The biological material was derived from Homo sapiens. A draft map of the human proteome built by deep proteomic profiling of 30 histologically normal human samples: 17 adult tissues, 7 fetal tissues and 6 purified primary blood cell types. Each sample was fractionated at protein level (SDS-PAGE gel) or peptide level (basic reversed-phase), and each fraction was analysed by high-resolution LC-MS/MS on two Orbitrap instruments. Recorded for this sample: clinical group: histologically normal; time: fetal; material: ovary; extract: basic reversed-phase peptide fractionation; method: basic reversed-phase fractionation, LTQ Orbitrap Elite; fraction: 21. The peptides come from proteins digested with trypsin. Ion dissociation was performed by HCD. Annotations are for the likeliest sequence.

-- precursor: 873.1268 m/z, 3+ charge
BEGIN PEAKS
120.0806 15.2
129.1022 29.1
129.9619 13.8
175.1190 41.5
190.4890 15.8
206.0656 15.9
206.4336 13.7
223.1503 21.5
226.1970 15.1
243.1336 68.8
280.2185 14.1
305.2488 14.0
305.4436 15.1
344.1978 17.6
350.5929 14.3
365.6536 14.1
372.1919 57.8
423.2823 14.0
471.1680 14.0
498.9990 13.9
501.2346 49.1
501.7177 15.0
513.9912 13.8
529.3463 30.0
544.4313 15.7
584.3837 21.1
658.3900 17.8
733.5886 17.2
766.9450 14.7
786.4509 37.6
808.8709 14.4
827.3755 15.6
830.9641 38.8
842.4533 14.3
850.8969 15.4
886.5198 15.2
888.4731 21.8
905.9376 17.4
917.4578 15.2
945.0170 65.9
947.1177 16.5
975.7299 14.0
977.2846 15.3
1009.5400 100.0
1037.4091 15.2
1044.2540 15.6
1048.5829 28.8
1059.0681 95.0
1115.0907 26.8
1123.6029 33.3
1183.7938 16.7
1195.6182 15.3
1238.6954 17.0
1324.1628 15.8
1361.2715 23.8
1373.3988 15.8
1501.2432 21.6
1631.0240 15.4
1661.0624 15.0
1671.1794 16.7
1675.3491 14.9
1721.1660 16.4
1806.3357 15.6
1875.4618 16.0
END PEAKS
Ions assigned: immonium F (120.08) | y1 (175.12) | internal LE (243.13) | a3 (344.20) | b3 (372.19) | b4 (501.23) | y5 (529.35) | y6 (658.39) | y7 (786.45) | y14(2+) (830.96) | y15(2+) (888.47) | y16(2+) (945.02) | y17(2+) (1009.54) | y9 (1048.58) | y18(2+) (1059.07) | y19-NH3(2+) (1115.09) | y19(2+) (1123.60)
Best hit: [-17.0265]-QFLEVELDQAREKYVQELAAVR
Reliability: 99%
Competing matches: none
Molecular formula: C117H185N31O37
Calculated monoisotopic mass: 2616.3548 Da
Bonds covered: 11 of 21
Taxon: Homo sapiens
Order not fixed by the main ion series: Q1-L3, Q9-K13, Y14-V15, L18-V21